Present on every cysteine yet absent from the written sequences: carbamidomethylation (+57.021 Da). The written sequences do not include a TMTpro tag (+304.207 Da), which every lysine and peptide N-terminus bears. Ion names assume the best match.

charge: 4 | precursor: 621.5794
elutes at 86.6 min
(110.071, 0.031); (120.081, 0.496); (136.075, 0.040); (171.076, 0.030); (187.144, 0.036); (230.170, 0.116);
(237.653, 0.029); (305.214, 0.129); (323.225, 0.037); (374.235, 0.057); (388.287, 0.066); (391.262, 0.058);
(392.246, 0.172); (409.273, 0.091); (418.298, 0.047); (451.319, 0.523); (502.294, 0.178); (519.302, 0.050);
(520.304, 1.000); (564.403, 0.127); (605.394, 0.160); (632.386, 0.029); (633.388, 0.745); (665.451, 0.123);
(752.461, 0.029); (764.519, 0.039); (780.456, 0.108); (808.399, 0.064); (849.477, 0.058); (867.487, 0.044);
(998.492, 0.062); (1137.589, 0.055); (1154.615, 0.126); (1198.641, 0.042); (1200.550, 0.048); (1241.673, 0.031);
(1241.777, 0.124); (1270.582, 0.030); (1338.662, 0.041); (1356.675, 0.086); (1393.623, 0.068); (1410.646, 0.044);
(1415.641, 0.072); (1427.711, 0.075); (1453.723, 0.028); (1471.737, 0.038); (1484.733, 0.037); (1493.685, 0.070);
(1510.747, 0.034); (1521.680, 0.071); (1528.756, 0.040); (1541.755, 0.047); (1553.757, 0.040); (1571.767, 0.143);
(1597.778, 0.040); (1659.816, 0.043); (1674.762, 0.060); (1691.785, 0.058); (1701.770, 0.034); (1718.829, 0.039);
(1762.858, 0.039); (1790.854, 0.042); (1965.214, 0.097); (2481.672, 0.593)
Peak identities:
451.319 y1 +K
564.403 y2 +I
665.451 y3 +T
764.519 y4 +V
392.246 b1 +S
520.304 b2 +Q
633.388 b3 +I
780.456 b4 +F
867.487 b5 +S
1393.623 b10
1521.680 b11 +Q
1427.711 y10-NH3
502.294 b2-H2O
849.477 b5-H2O
1701.770 b13-H2O
605.394 a3
752.461 a4
1493.685 a11
120.081 immonium F
305.214 intact tag
First choice: SQIFSTASDNQPTVTIK plus a calcium ion in place of two protons (+37.947 Da), site not determined 0.90
Precursor neutral mass: 2482.288 Da

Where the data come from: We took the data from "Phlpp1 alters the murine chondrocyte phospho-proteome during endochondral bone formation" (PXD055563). Sample species: Mus musculus. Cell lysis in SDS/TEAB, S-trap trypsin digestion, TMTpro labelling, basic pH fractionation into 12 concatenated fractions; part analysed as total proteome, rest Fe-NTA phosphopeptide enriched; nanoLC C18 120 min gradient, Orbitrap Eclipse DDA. Conditions of this sample: material: chondrocytes; extract: total protein (unenriched); fraction: 10. Protein cleavage by trypsin.